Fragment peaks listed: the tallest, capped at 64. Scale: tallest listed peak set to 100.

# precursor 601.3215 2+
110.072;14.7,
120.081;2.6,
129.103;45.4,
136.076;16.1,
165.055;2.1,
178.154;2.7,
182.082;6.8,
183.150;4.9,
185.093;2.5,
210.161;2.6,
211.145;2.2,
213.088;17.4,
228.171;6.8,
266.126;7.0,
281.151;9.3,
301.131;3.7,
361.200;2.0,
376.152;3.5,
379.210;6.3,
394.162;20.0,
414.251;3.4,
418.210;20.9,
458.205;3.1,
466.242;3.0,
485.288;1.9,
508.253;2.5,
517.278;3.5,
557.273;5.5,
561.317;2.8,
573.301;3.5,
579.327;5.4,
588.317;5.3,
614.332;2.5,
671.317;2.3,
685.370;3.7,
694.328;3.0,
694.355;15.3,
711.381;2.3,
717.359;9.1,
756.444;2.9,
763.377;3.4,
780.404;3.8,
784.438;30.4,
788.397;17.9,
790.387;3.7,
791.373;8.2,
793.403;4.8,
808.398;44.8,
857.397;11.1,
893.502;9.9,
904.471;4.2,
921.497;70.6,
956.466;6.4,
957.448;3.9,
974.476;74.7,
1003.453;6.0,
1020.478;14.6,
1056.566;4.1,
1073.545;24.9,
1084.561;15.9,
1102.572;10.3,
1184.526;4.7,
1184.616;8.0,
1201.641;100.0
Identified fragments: immonium H at 110.072; immonium Y at 136.076; b2-18 at 210.161; b2-17 at 211.145; b2 at 228.171; y2 at 281.151; internal HY at 301.131; b3 at 414.251; y3 at 418.210; internal WAEA at 458.205; b4 at 485.288; y4 at 517.278; y5 at 588.317; b5 at 614.332; b6 at 685.370; y6 at 717.359; a7 at 756.444; b7 at 784.438; y7 at 788.397; a8 at 893.502; b8-17 at 904.471; b8 at 921.497; y8-18 at 956.466; y8 at 974.476; a9 at 1056.566; y9 at 1073.545; b9 at 1084.561; prec at 1201.641
Interpretation: KVWAEAVHYV
P(correct): 99%
Backbone bonds with an ion: 9 of 9
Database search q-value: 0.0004
Protein match: Inhibitor of nuclear factor kappa-B kinase subunit alpha (CHUK, O15111)
Residues whose order the peaks leave open: none
Likely also present: HQISLDNPDY/2 at m/z 601.28, with y1 at 182.082; b2 at 266.126; b3 at 379.210; y3 at 394.162; b4 at 466.242; b5 at 579.327; b6 at 694.355; b7 at 808.398; b9 at 1020.478

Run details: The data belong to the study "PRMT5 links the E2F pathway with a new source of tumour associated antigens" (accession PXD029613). The specimen is from Homo sapiens. Recorded for this sample: strain: HCT116; material: colon cancer cells. The experiment did not involve protease digestion of the sample. Tandem mass spectra were obtained on Orbitrap Fusion Lumos.